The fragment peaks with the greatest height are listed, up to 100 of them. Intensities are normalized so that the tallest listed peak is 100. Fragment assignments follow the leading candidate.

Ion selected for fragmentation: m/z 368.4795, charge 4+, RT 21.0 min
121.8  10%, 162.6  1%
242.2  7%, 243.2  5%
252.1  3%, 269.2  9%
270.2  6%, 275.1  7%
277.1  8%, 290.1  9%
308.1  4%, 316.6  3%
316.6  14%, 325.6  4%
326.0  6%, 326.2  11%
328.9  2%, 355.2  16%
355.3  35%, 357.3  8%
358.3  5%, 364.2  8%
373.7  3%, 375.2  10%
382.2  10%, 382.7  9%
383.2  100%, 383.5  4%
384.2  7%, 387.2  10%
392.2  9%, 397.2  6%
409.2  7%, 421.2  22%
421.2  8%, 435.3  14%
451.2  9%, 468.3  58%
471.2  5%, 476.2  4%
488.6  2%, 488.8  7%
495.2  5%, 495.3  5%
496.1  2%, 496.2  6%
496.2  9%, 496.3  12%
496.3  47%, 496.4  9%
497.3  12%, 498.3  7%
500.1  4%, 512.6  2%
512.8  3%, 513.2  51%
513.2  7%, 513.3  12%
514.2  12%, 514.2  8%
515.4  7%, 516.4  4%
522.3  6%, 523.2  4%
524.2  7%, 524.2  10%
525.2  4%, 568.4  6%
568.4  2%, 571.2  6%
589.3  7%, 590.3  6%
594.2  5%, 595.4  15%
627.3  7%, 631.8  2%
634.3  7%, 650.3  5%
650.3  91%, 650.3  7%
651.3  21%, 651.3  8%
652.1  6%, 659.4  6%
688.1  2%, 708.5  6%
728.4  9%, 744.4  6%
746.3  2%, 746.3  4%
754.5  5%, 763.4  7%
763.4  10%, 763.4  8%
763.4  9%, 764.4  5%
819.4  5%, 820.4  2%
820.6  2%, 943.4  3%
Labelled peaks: b3 383.2 | y5 650.3 | a4 468.3 | y4 513.2 | b4 496.3 | a3 or b6^2 355.2 | b5 595.4 | y6 763.4 | y6^2 382.2 | a2 242.2 | y3-NH3 409.2 | b6 708.5 | y4-H2O 495.2 | b2-H2O 252.1
Possible peptides:
* RIILVLIHSHNR, probability 0.99
Modifications: none
Calculated mass: 1469.8943 Da
Precursor mass error: -3.7 ppm
Share of listed intensity explained: 41%
Measured neutral mass: 1469.889 Da
Order not shown by the fragments: R1-I3, S9-R12

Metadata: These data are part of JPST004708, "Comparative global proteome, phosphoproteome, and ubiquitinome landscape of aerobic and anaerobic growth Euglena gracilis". The sample was taken from Euglena gracilis. Sample conditions: strain: NIES-48; material: cells; treatment: aerobic; medium: nitrogen-free modified Cramer-Myers medium pH 3.5; extract: K-epsilon-GG ubiquitin remnant peptide enrichment; method: timsTOF HT, 60 min gradient, DDA. Peptides were generated by digestion with trypsin. Low-resolution MS/MS; allow 0.5 m/z on fragment masses.